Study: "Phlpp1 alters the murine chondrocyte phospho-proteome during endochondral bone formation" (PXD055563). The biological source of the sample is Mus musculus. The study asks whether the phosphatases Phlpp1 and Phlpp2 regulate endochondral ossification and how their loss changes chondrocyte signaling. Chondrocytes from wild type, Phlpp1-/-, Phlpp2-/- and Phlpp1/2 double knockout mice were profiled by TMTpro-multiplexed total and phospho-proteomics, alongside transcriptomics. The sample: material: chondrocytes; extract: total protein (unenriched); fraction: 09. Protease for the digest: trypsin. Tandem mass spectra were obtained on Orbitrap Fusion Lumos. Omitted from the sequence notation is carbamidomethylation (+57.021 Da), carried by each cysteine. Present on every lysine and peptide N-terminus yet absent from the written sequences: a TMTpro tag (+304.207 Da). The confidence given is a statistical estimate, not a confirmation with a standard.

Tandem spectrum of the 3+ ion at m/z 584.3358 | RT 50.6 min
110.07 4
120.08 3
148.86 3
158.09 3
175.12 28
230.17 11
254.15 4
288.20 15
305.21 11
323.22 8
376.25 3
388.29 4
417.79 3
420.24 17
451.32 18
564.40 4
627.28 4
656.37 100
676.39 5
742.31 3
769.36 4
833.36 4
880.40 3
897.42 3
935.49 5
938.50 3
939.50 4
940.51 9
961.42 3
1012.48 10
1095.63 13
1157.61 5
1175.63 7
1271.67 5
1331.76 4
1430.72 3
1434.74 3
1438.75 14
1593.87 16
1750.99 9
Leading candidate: N[Deamidated]QKDPGVLDR, outside chance, 35%
Measured neutral mass: 1749.986 Da
What each peak is: 158.09 y_1-NH3, 175.12 y_1, 254.15 int(PGV), 305.21 tag ion, 420.24 b_1, 656.37 y_6, 676.39 int(QKD), 1095.63 b_4, 1331.76 y_9, 1750.99 parent